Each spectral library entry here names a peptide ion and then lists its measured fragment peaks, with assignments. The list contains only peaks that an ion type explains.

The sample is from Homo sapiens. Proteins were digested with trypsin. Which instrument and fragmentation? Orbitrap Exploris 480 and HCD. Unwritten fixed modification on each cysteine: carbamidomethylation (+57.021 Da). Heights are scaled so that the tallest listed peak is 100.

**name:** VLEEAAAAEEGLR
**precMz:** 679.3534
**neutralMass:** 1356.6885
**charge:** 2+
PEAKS
816.427  100 "y_8"
1145.545  98 "y_11"
185.165  91 "a_2"
745.386  86 "y_7"
887.460  78 "y_9"
213.160  68 "b_2"
1016.505  68 "y_10"
674.348  61 "y_6"
175.120  30 "y_1"
603.311  24 "y_5"
342.203  20 "b_3"
330.130  15 "int EEA"
345.225  14 "y_3"
474.268  14 "y_4"
312.117  13 "int EEA-18"
1127.541  12 "y_11-18"
372.176  12 "int LEE"
Certainty: very high, 99%